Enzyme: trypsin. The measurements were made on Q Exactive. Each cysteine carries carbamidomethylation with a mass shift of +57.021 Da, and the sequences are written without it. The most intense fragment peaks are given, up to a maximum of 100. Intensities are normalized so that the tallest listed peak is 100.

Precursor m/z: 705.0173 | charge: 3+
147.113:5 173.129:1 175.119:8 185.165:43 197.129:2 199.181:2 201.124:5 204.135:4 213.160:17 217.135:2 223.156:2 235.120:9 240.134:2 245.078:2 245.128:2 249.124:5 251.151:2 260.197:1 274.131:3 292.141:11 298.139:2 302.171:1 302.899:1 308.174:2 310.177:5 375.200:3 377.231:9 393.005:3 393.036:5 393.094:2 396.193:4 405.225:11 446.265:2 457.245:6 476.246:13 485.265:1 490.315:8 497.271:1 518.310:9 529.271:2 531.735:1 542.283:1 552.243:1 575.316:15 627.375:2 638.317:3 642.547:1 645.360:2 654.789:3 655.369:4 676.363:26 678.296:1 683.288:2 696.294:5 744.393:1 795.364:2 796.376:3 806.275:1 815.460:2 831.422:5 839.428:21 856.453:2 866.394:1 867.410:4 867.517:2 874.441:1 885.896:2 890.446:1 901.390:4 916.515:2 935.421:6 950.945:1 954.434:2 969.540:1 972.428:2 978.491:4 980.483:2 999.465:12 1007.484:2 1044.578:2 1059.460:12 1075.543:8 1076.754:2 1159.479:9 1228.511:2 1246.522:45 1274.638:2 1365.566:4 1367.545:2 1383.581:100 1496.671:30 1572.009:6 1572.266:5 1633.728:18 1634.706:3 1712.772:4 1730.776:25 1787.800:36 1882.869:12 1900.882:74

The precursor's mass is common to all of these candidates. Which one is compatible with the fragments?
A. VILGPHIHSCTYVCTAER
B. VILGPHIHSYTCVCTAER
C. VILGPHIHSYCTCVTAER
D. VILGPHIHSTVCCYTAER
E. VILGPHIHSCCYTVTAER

It's E: VILGPHIHSCCYTVTAER. The counts of b and y ions that match are 16 for A, 15 for B, 16 for C, 15 for D and 19 for E.

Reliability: secure
What each peak is: int(TV-CO) (173.129) | y1+ (175.119) | a2+ (185.165) | int(TV) (201.124) | b2+ (213.160) | int(HI-CO) (223.156) | int(PH) (235.120) | int(HI) (251.151) | int(GPH) (292.141) | int(TVT) (302.171) | y3+ (375.200) | int(LGPH) (405.225) | y4+ (476.246) | int(PHIH) (485.265) | y5+ (575.316) | y6+ (676.363) | y11-H2O++ (683.288) | y7+ (839.428) | b8+ (867.517) | y15-NH3++ (885.896) | y16++ (950.945) | y8+ (999.465) | y17++ (1007.484) | y9+ (1159.479) | y10-H2O+ (1228.511) | y10+ (1246.522) | y11-H2O+ (1365.566) | y11+ (1383.581) | y12+ (1496.671) | y13+ (1633.728) | y14-H2O+ (1712.772) | y14+ (1730.776) | y15+ (1787.800) | y16-H2O+ (1882.869) | y16+ (1900.882)